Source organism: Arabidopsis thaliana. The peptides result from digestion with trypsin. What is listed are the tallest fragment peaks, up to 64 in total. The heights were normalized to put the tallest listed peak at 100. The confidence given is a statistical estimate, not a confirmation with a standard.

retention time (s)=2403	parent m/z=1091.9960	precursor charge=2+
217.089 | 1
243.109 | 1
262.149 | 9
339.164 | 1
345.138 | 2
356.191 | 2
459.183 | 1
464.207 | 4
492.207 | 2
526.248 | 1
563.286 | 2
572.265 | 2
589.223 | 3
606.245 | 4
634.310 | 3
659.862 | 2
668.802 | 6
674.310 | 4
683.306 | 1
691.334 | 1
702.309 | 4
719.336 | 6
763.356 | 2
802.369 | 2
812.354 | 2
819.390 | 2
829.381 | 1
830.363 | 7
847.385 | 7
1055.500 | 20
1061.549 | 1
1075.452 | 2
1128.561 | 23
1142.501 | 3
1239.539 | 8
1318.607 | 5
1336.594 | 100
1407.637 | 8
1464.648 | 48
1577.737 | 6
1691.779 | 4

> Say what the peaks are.
m/z 1336.594: y_12
m/z 1464.648: y_14
m/z 262.149: y_2
m/z 1407.637: y_13
m/z 1239.539: y_11
m/z 847.385: b_8
m/z 830.363: b_8-17
m/z 1577.737: y_15
m/z 668.802: y_12^2
m/z 719.336: b_6
m/z 1318.607: y_12-18
m/z 606.245: b_5
m/z 1691.779: y_16
m/z 464.207: y_4
m/z 702.309: b_6-17
m/z 1142.501: y_10
m/z 634.310: y_6
m/z 589.223: b_5-17
m/z 492.207: b_4
m/z 345.138: int. SEQ
m/z 356.191: int. QNI
m/z 763.356: y_7
m/z 563.286: y_5
m/z 829.381: b_8-18
m/z 691.334: a_6
m/z 459.183: int. SEQN
m/z 243.109: int. QN

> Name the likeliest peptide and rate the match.
FSEQNIGAPPSYEEAVSDSR
ID confidence: almost certain, 99%

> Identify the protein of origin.
Clathrin interactor EPSIN 2 (EPSIN2, Q67YI9), residues 281 to 300; the same sequence is also encoded elsewhere (other genes: 1).

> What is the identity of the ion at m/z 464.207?
m/z 464.207 represents y_4, namely the last 4 residues (SDSR), charge 1+.